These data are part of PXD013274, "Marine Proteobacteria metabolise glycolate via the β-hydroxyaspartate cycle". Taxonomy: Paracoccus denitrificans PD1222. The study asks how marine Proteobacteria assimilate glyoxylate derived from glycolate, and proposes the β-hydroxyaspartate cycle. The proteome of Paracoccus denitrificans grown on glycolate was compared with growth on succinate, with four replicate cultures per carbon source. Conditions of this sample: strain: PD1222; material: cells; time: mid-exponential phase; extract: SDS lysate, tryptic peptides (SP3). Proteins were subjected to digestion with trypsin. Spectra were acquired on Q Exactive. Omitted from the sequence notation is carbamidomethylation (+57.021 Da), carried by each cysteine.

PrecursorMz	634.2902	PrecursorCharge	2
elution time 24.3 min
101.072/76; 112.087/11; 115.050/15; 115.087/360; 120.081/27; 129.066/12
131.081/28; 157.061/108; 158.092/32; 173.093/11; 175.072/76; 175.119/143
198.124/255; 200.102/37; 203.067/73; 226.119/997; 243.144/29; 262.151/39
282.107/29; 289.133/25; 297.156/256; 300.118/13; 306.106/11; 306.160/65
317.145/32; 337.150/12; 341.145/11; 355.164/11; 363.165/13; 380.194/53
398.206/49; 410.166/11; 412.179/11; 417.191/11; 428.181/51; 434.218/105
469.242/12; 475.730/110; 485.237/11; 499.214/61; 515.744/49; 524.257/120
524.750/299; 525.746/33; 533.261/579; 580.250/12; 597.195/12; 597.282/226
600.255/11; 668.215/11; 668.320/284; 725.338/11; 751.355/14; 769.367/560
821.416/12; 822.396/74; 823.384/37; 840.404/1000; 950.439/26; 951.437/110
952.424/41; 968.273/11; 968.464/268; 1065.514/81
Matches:
1) SDPQATAYQMR - 0.99
Modified residues: none; Formula: C52H82N16O19S; Calculated mass: 1266.5663 Da; Bonds covered: 9 of 10; Precursor neutral mass: 1266.566 Da; Order not shown by the fragments: S1-D2
Ions assigned:
y1 +R 175.119
y2 +M 306.160
y3 +Q 434.218
y4 +Y 597.282
y5 +A 668.320
y6 +T 769.367
y7 +A 840.404
y8 +Q 968.464
y9 +P 1065.514
y9++ 533.261
b2 +SD 203.067
b3 +P 300.118
b4 +Q 428.181
b5 +A 499.214
y1-NH3 158.092
y2-NH3 289.133
y3-NH3 417.191
y4-NH3 580.250
y6-H2O 751.355
y7-H2O 822.396
y7-NH3 823.384
y8-NH3 951.437
y8-H2O++ 475.730
y9-H2O++ 524.257
y9-NH3++ 524.750
b3-H2O 282.107
b4-H2O 410.166
a2 175.072
AT internal 173.093
PQ-CO internal 198.124
QA internal 200.102
PQ internal 226.119
PQA internal 297.156
DPQ internal 341.145
AYQ internal 363.165
PQAT internal 398.206
PQATA internal 469.242
imm Q 101.072
imm R-NH3 112.087